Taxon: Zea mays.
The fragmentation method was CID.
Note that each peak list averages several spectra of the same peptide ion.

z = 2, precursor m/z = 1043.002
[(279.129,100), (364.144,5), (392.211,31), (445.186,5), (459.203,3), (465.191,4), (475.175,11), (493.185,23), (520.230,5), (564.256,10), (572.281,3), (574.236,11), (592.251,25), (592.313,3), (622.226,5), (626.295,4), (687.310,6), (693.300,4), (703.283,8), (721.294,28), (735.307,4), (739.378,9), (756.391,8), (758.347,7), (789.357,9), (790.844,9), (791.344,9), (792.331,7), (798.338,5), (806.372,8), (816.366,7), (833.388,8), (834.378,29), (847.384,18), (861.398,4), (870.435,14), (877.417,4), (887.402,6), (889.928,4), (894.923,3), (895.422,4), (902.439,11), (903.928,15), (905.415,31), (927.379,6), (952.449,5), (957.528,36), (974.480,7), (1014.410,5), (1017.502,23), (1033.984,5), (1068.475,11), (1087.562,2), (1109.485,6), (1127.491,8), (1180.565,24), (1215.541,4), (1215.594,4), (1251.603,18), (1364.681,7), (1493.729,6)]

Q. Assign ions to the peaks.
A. 279.129 -> y2; 364.144 -> b3; 392.211 -> y3; 445.186 -> int. DTEV; 459.203 -> int. TEVE; 465.191 -> a4; 475.175 -> b4-H2O; 493.185 -> b4; 564.256 -> a5; 574.236 -> b5-H2O; 592.251 -> b5; 626.295 -> y11++; 693.300 -> a6; 703.283 -> b6-H2O; 721.294 -> b6; 756.391 -> y7; 790.844 -> b14++; 791.344 -> b14++ isotope; 806.372 -> a7; 816.366 -> b7-H2O; 834.378 -> b7; 847.384 -> b15++; 870.435 -> y8; 877.417 -> a8; 887.402 -> b8-H2O; 894.923 -> b16-H2O++; 895.422 -> b16-NH3++; 903.928 -> b16++; 905.415 -> b8; 952.449 -> b17++; 1017.502 -> y9; 1033.984 -> precursor-H2O++; 1068.475 -> b9; 1180.565 -> y10; 1215.541 -> b10; 1251.603 -> y11; 1364.681 -> y12; 1493.729 -> y13

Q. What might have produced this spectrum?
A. FDTEVELAYFNHGGILPY (99%)